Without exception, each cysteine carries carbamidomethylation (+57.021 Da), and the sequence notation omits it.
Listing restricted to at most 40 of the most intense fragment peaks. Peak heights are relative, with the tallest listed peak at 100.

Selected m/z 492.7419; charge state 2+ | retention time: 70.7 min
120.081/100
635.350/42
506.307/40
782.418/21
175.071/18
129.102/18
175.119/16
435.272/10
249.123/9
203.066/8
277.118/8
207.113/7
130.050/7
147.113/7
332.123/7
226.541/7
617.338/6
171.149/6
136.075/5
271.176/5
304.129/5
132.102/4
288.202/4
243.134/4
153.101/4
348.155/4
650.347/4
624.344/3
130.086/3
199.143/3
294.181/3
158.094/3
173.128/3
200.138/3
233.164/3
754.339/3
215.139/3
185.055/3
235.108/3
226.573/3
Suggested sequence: DSFEAFIR [confident, 99%]
PTMs: none; Chemical formula: C45H65N11O14; Theoretical neutral mass: 983.4712 Da; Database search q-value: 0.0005; From protein: ATPase family protein associated with various cellular activities (AAA) (Ferpe_1504, H9UDI0); Position in protein: 311-318; Organism: Fervidobacterium pennivorans; Observed mass: 983.469 Da
Interpreted peaks:
m/z 120.081: F immonium
m/z 635.350: y5
m/z 506.307: y4
m/z 782.418: y6
m/z 175.071: a2
m/z 175.119: y1
m/z 435.272: y3
m/z 249.123: internal FE-CO
m/z 203.066: b2
m/z 277.118: internal FE
m/z 207.113: internal SF-CO
m/z 332.123: b3-H2O
m/z 617.338: y5-H2O
m/z 271.176: y2-NH3
m/z 288.202: y2
m/z 348.155: internal FEA
m/z 158.094: y1-NH3
m/z 185.055: b2-H2O
m/z 235.108: internal SF

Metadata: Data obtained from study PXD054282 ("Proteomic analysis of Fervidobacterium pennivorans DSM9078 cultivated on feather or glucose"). Sample source (organism): Fervidobacterium pennivorans DSM 9078. Proteolytic enzyme: trypsin. The mass spectrometer was Orbitrap Exploris 480.